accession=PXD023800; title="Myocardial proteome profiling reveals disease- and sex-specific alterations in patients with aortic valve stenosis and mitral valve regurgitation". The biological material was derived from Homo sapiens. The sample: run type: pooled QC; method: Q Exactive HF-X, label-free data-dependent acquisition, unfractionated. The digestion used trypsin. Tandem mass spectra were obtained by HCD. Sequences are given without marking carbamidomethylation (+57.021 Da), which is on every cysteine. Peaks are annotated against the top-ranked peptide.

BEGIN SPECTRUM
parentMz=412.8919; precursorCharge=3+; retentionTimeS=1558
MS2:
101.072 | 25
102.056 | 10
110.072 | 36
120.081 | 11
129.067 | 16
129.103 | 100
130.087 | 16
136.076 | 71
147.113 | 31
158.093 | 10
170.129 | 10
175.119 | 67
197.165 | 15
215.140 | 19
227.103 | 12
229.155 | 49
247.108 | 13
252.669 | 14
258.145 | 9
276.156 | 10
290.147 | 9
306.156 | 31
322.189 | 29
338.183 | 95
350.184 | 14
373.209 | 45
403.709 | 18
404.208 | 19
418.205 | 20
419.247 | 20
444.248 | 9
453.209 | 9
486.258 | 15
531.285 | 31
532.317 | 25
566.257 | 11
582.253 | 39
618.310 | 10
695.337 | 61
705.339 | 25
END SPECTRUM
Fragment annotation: 147.113 [y1+ +K]; 276.156 [y2+ +E]; 373.209 [y3+ +P]; 444.248 [y4+ +A]; 531.285 [y5+ +S]; 618.310 [y6+ +S]; 705.339 [y7+ +S]; 306.156 [b3+ +PAH]; 419.247 [b4+ +L]; 532.317 [b5+ +L]; 129.103 [y1-H2O+]; 130.087 [y1-NH3+]; 258.145 [y2-H2O+]; 322.189 [int. AHL]; 102.056 [imm(E)]; 110.072 [imm(H)]
Peptide candidates:
1. PAHLLSSSAPEK - 99%
Mods: none
Precursor error: +2.3 ppm
Share of listed intensity explained: 40%
Backbone bonds with an ion: 9 of 11
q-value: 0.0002
Observed mass: 1235.654 Da
Order taken from the database: P1-H3